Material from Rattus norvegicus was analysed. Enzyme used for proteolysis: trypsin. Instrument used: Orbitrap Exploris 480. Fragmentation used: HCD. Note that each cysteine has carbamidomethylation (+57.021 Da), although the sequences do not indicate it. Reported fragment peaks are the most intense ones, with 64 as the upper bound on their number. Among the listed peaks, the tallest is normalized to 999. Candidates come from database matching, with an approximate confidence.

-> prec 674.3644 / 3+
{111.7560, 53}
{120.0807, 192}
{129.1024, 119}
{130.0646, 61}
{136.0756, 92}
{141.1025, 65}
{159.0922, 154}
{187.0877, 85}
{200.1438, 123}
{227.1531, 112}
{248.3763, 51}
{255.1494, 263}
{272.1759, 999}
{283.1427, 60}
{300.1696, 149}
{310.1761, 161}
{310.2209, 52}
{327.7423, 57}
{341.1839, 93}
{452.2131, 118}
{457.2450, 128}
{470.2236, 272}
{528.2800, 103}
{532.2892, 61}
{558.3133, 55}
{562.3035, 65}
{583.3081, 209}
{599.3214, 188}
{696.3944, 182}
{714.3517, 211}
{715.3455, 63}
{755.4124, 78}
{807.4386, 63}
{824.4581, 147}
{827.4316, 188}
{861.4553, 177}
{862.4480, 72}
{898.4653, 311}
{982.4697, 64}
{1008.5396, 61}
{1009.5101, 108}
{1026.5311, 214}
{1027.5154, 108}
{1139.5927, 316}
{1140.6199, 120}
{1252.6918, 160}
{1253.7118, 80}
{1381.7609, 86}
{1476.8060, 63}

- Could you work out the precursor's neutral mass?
  The m/z less the proton mass (1.00728), all multiplied by 3, is 2020.071 Da.

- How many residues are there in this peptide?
  17 residues long.

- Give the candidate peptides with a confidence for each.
  1. WIPDKEILQALDAAFYK: high

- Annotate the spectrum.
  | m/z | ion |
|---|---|
| 120.0807 | imm(F) |
| 129.1024 | y1-H2O |
| 136.0756 | imm(Y) |
| 159.0922 | imm(W) |
| 272.1759 | a2 |
| 300.1696 | b2 |
| 310.1761 | y2 |
| 341.1839 | int. PDK |
| 457.2450 | y3 |
| 470.2236 | int. PDKE |
| 528.2800 | y4 |
| 562.3035 | b9++ |
| 583.3081 | int. PDKEI |
| 599.3214 | y5 |
| 696.3944 | int. PDKEIL |
| 714.3517 | y6 |
| 755.4124 | y13++ |
| 827.4316 | y7 |
| 861.4553 | y15++ |
| 898.4653 | y8 |
| 1009.5101 | y9-NH3 |
| 1026.5311 | y9 |
| 1139.5927 | y10 |
| 1252.6918 | y11 |
| 1381.7609 | y12 |